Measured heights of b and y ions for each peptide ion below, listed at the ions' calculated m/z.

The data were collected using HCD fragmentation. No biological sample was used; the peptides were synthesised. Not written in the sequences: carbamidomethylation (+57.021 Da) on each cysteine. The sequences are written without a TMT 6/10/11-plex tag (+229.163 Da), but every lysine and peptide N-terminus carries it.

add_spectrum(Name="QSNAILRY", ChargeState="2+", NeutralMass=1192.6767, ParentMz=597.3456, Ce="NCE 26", peakList=[(182.081, 70, "y1"), (338.182, 60, "y2"), (358.229, 280, "b1"), (445.261, 70, "b2"), (451.266, 40, "y3"), (506.809, 999, "b7^2+"), (559.304, 150, "b3"), (564.350, 60, "y4"), (630.341, 519, "b4"), (635.388, 60, "y5"), (743.425, 689, "b5"), (749.430, 50, "y6"), (836.462, 300, "y7"), (856.509, 260, "b6")])

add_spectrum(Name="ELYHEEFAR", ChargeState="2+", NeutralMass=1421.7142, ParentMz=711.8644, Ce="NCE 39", peakList=[(175.119, 889, "y1"), (246.156, 120, "y2"), (359.213, 859, "b1"), (386.713, 609, "b4^2+"), (393.224, 400, "y3"), (451.234, 739, "b5^2+"), (472.297, 659, "b2"), (515.756, 999, "b6^2+"), (522.267, 490, "y4"), (589.290, 250, "b7^2+"), (624.809, 100, "b8^2+"), (635.360, 929, "b3"), (651.310, 200, "y5"), (772.419, 310, "b4"), (788.369, 310, "y6"), (901.462, 250, "b5"), (951.432, 290, "y7"), (1030.504, 250, "b6"), (1064.516, 400, "y8"), (1177.573, 100, "b7"), (1248.610, 180, "b8")])

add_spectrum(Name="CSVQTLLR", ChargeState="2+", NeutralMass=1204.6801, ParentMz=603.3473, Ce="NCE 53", peakList=[(175.119, 999, "y1"), (288.203, 100, "y2"), (365.235, 120, "y6^2+"), (390.201, 579, "b1"), (401.287, 60, "y3"), (477.233, 969, "b2"), (502.335, 40, "y4"), (576.301, 619, "b3"), (704.360, 420, "b4"), (805.408, 50, "b5")])

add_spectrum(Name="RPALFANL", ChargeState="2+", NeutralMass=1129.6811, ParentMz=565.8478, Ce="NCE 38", peakList=[(132.102, 120, "y1"), (246.145, 270, "y2"), (317.182, 30, "y3"), (334.226, 210, "b4^2+"), (386.271, 250, "b1"), (407.760, 769, "b5^2+"), (443.279, 739, "b6^2+"), (500.301, 999, "b7^2+"), (554.361, 50, "b3"), (667.445, 140, "b4"), (745.424, 20, "y7"), (814.514, 180, "b5"), (885.551, 170, "b6"), (999.594, 80, "b7")])

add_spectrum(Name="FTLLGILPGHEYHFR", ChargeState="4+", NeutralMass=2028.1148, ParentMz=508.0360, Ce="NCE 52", peakList=[(175.119, 310, "y1"), (322.187, 170, "y2"), (377.239, 739, "b1"), (444.709, 150, "y6^2+"), (459.246, 130, "y3"), (473.220, 50, "y7^2+"), (478.286, 999, "b2"), (521.746, 40, "y8^2+"), (591.370, 460, "b3"), (622.310, 350, "y4"), (704.454, 120, "b4"), (751.352, 310, "y5"), (761.476, 210, "b5"), (888.411, 30, "y6"), (945.433, 100, "y7"), (1042.485, 100, "y8")])

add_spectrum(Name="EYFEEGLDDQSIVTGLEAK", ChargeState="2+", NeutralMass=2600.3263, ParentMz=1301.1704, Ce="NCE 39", peakList=[(359.213, 999, "b1"), (376.276, 699, "y1"), (447.313, 769, "y2"), (522.276, 609, "b2"), (576.355, 310, "y3"), (669.345, 440, "b3"), (689.440, 140, "y4"), (746.461, 410, "y5"), (798.387, 519, "b4"), (847.509, 579, "y6"), (927.430, 529, "b5"), (946.577, 340, "y7"), (984.451, 310, "b6"), (1146.693, 140, "y9"), (1212.562, 280, "b8"), (1327.589, 260, "b9"), (1542.680, 130, "b11")])

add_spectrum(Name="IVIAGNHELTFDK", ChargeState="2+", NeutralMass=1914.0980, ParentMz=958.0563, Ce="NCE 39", peakList=[(343.254, 869, "b1"), (376.276, 999, "y1"), (442.323, 939, "b2"), (467.787, 30, "b7^2+"), (491.303, 210, "y2"), (532.309, 70, "b8^2+"), (555.407, 480, "b3"), (588.851, 20, "b9^2+"), (626.444, 310, "b4"), (638.371, 190, "y3"), (639.374, 30, "b10^2+"), (680.857, 20, "y10^2+"), (683.465, 130, "b5"), (739.419, 230, "y4"), (786.933, 20, "y12^2+"), (797.508, 220, "b6"), (852.503, 230, "y5"), (934.567, 100, "b7"), (981.545, 170, "y6"), (1063.610, 140, "b8"), (1118.604, 130, "y7"), (1176.694, 40, "b9"), (1232.647, 20, "y8"), (1277.741, 30, "b10"), (1289.669, 110, "y9"), (1360.706, 100, "y10"), (1473.790, 60, "y11"), (1539.837, 60, "b12"), (1572.858, 40, "y12")])

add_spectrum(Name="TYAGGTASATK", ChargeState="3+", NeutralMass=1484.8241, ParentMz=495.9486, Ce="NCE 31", peakList=[(376.276, 340, "y1"), (477.323, 779, "y2"), (494.281, 280, "b2"), (548.361, 509, "y3"), (565.318, 150, "b3"), (578.314, 60, "y10^2+"), (622.340, 140, "b4"), (635.393, 999, "y4"), (679.361, 140, "b5"), (706.430, 310, "y5"), (780.409, 70, "b6"), (807.477, 20, "y6"), (851.446, 50, "b7")])

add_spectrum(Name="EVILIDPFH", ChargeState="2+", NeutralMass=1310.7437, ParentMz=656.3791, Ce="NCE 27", peakList=[(156.077, 919, "y1"), (303.145, 90, "y2"), (359.213, 50, "b1"), (400.198, 939, "y3"), (458.281, 80, "b2"), (515.225, 120, "y4"), (571.365, 150, "b3"), (628.309, 30, "y5"), (684.449, 180, "b4"), (741.393, 20, "y6"), (797.533, 230, "b5"), (912.560, 999, "b6"), (1009.613, 40, "b7"), (1156.682, 280, "b8")])

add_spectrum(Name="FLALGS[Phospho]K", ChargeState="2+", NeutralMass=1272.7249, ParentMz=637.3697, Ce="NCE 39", peakList=[(376.276, 999, "y1"), (377.239, 589, "b1"), (490.323, 420, "b2"), (561.360, 500, "b3"), (674.444, 270, "b4"), (731.465, 80, "b5"), (897.501, 130, "y6")])

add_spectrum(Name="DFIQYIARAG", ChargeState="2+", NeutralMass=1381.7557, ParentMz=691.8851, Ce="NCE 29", peakList=[(147.076, 67, "y2"), (303.178, 67, "y3"), (345.197, 766, "b1"), (374.215, 100, "y4"), (487.299, 133, "y5"), (492.266, 266, "b2"), (605.350, 333, "b3"), (618.851, 999, "b8^2+"), (650.362, 200, "y6"), (654.369, 266, "b9^2+"), (733.408, 633, "b4"), (778.421, 300, "y7"), (891.505, 233, "y8"), (896.472, 566, "b5"), (1009.556, 266, "b6"), (1038.573, 500, "y9"), (1080.593, 166, "b7")])

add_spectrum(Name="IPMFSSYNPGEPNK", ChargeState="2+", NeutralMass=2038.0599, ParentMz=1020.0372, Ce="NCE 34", peakList=[(343.254, 999, "b1"), (376.276, 210, "y1"), (440.307, 40, "b2"), (490.319, 40, "y2"), (571.348, 90, "b3"), (587.371, 999, "y3"), (716.414, 60, "y4"), (718.416, 70, "b4"), (773.435, 30, "y5"), (805.448, 40, "b5"), (848.914, 60, "y13^2+"), (870.488, 659, "y6"), (892.480, 40, "b6"), (984.531, 150, "y7"), (1055.543, 60, "b7"), (1147.594, 40, "y8"), (1169.586, 180, "b8"), (1234.627, 30, "y9"), (1321.659, 30, "y10"), (1452.703, 80, "b11"), (1468.727, 30, "y11"), (1696.820, 100, "y13")])

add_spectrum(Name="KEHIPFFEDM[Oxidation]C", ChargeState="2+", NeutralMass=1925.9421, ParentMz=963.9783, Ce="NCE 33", peakList=[(179.048, 150, "y1"), (326.084, 110, "y2"), (441.111, 80, "y3"), (532.337, 150, "b5^2+"), (570.153, 30, "y4"), (587.428, 170, "b1"), (605.871, 340, "b6^2+"), (679.405, 210, "b7^2+"), (716.471, 230, "b2"), (717.222, 60, "y5"), (743.927, 270, "b8^2+"), (801.440, 769, "b9^2+"), (853.530, 999, "b3"), (874.958, 90, "b10^2+"), (961.343, 290, "y7"), (966.614, 879, "b4"), (1074.427, 20, "y8"), (1210.735, 60, "b6"), (1357.803, 30, "b7"), (1486.846, 30, "b8")])